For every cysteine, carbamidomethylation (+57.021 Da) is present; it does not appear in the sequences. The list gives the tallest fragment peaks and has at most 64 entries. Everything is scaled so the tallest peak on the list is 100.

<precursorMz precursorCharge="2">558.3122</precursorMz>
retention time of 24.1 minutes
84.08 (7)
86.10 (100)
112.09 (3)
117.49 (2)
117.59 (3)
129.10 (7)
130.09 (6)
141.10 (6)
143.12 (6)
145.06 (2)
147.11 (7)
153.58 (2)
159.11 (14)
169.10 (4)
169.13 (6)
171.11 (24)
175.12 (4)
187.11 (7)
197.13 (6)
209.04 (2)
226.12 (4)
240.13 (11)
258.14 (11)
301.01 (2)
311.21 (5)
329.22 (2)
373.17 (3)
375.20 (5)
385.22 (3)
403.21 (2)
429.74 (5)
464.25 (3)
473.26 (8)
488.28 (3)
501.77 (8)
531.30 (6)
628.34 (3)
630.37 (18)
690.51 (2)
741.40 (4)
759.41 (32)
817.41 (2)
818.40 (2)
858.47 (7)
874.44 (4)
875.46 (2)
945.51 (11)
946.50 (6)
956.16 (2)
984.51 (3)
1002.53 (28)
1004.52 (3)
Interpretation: IGSVEVRPMK, 0.99
Modified residues: none
Precursor error: -6.3 ppm
Intensity explained: 81%
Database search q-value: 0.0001
Protein match: YCII-related domain-containing protein (NITMOv2_0457, A0A0K2G7F8)
Order taken from the database: P8-M9
Peak assignments: 84.08 is imm(K-NH3), 86.10 is imm(L/I), 112.09 is imm(R-NH3), 129.10 is y1-H2O, 130.09 is y1-NH3, 143.12 is a2, 145.06 is internal-GS, 147.11 is y1, 159.11 is internal-SV-CO, 169.10 is internal-SV-H2O, 171.11 is b2, 187.11 is internal-SV, 240.13 is b3-H2O, 258.14 is b3, 373.17 is internal-GSVE, 375.20 is y3, 385.22 is internal-EVR, 429.74 is y7 2+, 464.25 is y8-H2O 2+, 473.26 is y8 2+, 501.77 is y9 2+, 531.30 is y4, 630.37 is y5, 741.40 is y6-H2O, 759.41 is y6, 858.47 is y7, 945.51 is y8, 1002.53 is y9

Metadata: The sample was prepared from Nitrospira moscoviensis. Experimental condition: run type: fraction series; strain: M-1; genome: NZ_CP011801.1; material: cells; medium: NOB mineral salts medium with nitrite; setting: membrane bioreactor, steady state; extract: soluble protein fraction, high pH reversed-phase fractionated; fraction: high pH fraction 4. Cleaved with trypsin. The peptides were measured on Q Exactive.